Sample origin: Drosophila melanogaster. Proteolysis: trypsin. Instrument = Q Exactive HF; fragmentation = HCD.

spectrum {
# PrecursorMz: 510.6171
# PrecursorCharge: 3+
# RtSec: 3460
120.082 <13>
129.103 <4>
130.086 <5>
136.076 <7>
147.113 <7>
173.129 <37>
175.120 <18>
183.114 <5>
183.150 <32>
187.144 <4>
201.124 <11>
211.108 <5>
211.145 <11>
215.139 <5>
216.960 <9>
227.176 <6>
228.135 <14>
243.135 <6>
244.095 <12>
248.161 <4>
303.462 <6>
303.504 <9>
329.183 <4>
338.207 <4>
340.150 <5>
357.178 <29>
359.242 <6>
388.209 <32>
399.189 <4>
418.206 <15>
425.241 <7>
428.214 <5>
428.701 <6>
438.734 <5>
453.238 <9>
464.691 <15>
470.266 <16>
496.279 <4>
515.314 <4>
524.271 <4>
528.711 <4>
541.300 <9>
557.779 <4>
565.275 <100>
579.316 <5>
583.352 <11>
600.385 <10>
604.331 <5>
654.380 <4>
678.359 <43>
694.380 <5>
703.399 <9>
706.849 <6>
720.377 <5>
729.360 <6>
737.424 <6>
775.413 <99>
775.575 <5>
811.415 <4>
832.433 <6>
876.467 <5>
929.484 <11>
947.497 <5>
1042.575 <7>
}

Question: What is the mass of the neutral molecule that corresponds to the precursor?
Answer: The value is 1528.829 Da, the product of (m/z − 1.00728) and 3.

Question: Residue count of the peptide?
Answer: The peptide is 13 residues long.

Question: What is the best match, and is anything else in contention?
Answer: LNELLATPIFNER (confidence 99%)

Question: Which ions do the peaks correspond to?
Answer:
* 120.082 = imm F
* 175.120 = y1
* 183.150 = int(PI-CO)
* 211.108 = b2-NH3
* 211.145 = int(PI)
* 215.139 = int(EL-CO)
* 227.176 = int(LL)
* 228.135 = b2
* 243.135 = int(EL)
* 244.095 = int(NE)
* 329.183 = a3
* 340.150 = b3-NH3
* 357.178 = b3
* 388.209 = y6^2
* 418.206 = y3
* 438.734 = y7^2
* 453.238 = b4-NH3
* 470.266 = b4
* 565.275 = y4
* 583.352 = b5
* 654.380 = b6
* 678.359 = y5
* 737.424 = b7-H2O
* 775.413 = y6
* 876.467 = y7
* 929.484 = y8-H2O
* 947.497 = y8
* 1042.575 = y9-H2O

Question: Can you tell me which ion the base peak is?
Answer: m/z 565.275 is assigned as y4, that is, the last 4 residues (FNER), charge 1+.

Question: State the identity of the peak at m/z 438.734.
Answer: m/z 438.734 = y7^2; the last 7 residues (TPIFNER), charge 2+.

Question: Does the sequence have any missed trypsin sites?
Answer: It has none.